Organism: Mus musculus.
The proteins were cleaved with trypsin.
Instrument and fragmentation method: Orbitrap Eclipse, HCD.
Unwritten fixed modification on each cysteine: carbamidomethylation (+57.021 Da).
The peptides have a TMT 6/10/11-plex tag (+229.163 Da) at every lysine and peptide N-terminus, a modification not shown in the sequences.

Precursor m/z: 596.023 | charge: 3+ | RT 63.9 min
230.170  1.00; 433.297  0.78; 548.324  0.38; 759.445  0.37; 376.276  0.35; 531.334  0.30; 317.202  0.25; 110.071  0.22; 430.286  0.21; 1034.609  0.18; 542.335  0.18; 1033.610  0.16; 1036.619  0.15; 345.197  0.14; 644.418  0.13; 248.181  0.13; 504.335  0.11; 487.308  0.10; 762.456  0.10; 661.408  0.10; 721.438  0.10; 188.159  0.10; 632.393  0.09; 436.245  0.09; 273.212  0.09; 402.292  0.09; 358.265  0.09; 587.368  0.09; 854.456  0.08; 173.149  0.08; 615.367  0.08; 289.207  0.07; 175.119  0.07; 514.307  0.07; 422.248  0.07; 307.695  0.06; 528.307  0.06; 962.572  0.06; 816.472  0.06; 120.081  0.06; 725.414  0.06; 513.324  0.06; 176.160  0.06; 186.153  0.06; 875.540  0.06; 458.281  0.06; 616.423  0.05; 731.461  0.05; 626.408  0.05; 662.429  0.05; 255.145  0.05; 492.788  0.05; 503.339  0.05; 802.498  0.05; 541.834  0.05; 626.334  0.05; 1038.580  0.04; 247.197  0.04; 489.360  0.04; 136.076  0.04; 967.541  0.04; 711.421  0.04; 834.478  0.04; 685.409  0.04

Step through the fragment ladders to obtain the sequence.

With m/z 596.023 and charge 3+, the precursor has a neutral mass of 1785.047 Da.

The y ladder begins at 19.018 (water plus a proton) and is read from the C-terminus:
y1 376.276: +357.258 = K(+229.16)
y2 504.335: +128.059 = Q
y3 632.393: +128.058 = Q
y4 731.461: +99.068 = V
y5 802.498: +71.037 = A
Difference between MH+ and the last y ion: 983.56 = residues left unassigned

Here is the b series, read from the N-terminus and starting from a proton (1.007):
b1 345.197: +344.190 = D with the terminal +229.16
b2 458.281: +113.084 = L/I

Joining the ladders at b 458.281 and y 802.498: 526.28 = residues left unassigned

Sequence with mass gaps: DL<gap 526.28>AVQQK. Any L could be I.

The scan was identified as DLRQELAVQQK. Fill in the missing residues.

RQEL weighs 526.286, for the gap of 526.28.
Whole peptide: calculated 1785.051 Da, measured 1785.047.

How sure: 0.99
Interpreted peaks:
230.17: whole tag
307.70: b3 2+
317.20: a1
345.20: b1
358.27: y1-H2O
376.28: y1
430.29: a2
436.25: b5 2+
458.28: b2
487.31: y2-NH3
492.79: b6 2+
504.34: y2
514.31: y7-NH3 2+
528.31: b7 2+
615.37: y3-NH3
632.39: y3
721.44: y10 2+
725.41: b4-NH3
731.46: y4
802.50: y5
854.46: b5-NH3
967.54: b6-NH3
1038.58: b7-NH3